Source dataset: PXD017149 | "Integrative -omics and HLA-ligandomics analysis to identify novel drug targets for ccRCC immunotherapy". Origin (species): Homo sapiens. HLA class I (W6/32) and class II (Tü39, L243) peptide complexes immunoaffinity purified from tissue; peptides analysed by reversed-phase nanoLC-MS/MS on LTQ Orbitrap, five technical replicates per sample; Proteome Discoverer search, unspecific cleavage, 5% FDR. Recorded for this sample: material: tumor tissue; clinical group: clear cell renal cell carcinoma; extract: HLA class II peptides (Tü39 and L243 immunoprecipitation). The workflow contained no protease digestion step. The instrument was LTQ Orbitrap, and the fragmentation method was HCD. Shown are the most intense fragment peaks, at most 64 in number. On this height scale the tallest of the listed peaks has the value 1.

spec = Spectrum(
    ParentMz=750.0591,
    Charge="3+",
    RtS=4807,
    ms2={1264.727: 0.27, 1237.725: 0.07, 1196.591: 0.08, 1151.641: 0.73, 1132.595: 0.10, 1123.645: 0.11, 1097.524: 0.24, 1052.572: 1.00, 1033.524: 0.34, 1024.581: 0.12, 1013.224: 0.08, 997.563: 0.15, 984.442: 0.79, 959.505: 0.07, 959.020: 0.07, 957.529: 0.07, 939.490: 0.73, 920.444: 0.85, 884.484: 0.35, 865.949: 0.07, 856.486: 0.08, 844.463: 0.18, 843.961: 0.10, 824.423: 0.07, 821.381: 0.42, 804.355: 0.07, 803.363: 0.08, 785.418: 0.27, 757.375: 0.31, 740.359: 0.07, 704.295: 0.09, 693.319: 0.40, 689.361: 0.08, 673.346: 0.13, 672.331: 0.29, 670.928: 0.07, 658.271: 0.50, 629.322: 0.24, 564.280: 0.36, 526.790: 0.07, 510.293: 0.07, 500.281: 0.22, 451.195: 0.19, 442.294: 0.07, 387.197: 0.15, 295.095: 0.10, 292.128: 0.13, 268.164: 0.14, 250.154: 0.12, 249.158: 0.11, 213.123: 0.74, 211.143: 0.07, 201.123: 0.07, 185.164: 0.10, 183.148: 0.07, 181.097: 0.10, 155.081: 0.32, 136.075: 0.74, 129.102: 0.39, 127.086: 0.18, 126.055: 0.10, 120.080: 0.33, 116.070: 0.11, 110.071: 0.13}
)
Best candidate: GPLPPGPPPEIVIYQELRM[Oxidation]E (99%)
Modifications: oxidation on M19 | Chemical formula: C103H162N24O30S | Species: Homo sapiens | Order not fixed by the main ion series: G1-P2, P4-E10, M19-E20
Annotated peaks:
a(2) 127.086
Imm-Y 136.075
b(2) 155.081
internal-PL-CO 183.148
internal-PL 211.143
b(3)-H2O 250.154
b(3) 268.164
internal-YQ 292.128
y(2) 295.095
y(3)-CH4SO 387.197
y(3) 451.195
y(4)-CH4SO 500.281
y(4) 564.280
y(5)-CH4SO 629.322
y(5) 693.319
y(6)-H2O 803.363
y(6)-NH3 804.355
y(6) 821.381
y(7)-CH4SO 920.444
b(10) 939.490
y(7) 984.442
a(11) 1024.581
y(8)-CH4SO 1033.524
b(11) 1052.572
y(8) 1097.524
a(12) 1123.645
y(9)-CH4SO 1132.595
b(12) 1151.641
y(9) 1196.591
b(13) 1264.727